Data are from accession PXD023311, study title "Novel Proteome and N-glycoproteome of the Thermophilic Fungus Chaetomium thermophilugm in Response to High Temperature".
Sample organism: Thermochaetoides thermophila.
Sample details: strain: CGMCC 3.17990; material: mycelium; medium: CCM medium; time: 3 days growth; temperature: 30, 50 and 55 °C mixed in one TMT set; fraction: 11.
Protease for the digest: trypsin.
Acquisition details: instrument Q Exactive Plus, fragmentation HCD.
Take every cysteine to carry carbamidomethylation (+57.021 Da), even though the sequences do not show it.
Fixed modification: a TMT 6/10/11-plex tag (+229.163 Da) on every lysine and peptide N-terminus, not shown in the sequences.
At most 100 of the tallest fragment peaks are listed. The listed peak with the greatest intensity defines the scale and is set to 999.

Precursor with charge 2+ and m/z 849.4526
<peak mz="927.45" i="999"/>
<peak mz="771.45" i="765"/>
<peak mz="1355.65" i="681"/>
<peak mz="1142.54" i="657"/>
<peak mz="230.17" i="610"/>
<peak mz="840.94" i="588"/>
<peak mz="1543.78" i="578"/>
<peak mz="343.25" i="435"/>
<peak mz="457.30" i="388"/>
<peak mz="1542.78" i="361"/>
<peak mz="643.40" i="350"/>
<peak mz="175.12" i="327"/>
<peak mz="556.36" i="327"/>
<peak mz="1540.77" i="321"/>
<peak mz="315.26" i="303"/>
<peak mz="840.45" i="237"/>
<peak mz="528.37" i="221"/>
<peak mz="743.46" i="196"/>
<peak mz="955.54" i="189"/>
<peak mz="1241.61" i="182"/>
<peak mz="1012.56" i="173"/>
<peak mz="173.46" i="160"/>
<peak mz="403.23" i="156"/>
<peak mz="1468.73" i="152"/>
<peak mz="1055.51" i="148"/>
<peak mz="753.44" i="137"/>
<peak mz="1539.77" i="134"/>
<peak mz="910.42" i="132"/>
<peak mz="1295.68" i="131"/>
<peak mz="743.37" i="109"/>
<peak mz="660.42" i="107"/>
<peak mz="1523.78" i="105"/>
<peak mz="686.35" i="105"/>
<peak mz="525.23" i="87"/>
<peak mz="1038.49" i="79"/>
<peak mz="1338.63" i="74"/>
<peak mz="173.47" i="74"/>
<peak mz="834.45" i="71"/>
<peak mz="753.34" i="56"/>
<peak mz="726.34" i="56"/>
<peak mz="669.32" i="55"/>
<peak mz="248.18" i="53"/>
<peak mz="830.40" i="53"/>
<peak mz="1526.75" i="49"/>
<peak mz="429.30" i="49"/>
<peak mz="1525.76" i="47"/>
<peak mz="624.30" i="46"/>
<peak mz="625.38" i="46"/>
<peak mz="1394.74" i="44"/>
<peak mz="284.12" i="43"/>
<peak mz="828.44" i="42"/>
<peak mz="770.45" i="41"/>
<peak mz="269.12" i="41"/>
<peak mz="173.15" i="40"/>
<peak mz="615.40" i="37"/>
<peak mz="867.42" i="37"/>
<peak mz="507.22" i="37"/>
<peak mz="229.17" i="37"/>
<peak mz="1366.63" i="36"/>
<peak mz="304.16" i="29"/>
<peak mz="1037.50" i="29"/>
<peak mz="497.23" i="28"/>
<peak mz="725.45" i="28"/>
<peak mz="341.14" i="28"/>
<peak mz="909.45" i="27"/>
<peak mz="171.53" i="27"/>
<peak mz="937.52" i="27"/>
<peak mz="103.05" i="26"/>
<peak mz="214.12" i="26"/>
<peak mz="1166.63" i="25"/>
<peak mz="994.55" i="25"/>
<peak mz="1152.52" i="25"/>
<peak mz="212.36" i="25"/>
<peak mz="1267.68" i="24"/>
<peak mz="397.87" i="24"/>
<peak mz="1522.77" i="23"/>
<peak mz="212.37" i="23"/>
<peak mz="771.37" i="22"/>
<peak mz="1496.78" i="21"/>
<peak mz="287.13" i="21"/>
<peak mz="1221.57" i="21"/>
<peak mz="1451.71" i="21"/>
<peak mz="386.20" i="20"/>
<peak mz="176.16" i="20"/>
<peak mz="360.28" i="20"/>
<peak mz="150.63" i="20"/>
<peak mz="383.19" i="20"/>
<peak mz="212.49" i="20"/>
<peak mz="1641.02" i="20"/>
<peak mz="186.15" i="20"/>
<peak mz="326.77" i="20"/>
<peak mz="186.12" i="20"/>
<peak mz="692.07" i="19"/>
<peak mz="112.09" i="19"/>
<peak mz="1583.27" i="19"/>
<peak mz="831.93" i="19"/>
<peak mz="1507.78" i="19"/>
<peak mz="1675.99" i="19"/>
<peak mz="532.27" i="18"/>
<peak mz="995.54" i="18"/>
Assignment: INVSQPSGPGEVER
Reliability: 99%
Close rivals: nothing close
Formula: C69[13C]4H121N20[15N]O25 | Theoretical neutral mass: 1696.8947 Da | Precursor error: -2.4 ppm | Bonds covered: 12 of 13 | Residues whose order the peaks leave open: P9-G10
Fragment matches: 927.45 [y9], 771.45 [b5], 1355.65 [y13], 1142.54 [y11], 230.17 [whole tag], 840.94 [p-17^2], 343.25 [b1], 457.30 [b2], 643.40 [b4], 175.12 [y1], 556.36 [b3], 315.26 [a1], 840.45 [p-18^2], 528.37 [a3], 743.46 [a5], 955.54 [b7], 1241.61 [y12], 1012.56 [b8], 403.23 [y3], 1055.51 [y10], 753.44 [b5-18], 910.42 [y9-17], 1295.68 [b11], 743.37 [y7], 1523.78 [b13], 686.35 [y6], 525.23 [int(PSGPGE)], 1038.49 [y10-17], 1338.63 [y13-17], 726.34 [y7-17], 669.32 [y6-17], 830.40 [y8], 429.30 [a2], 625.38 [b4-18], 1394.74 [b12], 284.12 [int(PGE)], 615.40 [a4], 304.16 [y2], 1037.50 [y10-18], 341.14 [int(GPGE)], 909.45 [y9-18], 937.52 [b7-18], 214.12 [int(NV)], 1166.63 [b10], 994.55 [b8-18], 1267.68 [a11], 287.13 [y2-17], 386.20 [y3-17], 383.19 [int(PGEV)], 186.12 [int(NV-28)], 112.09 [Imm-R-17], 532.27 [y4], 995.54 [b8-17]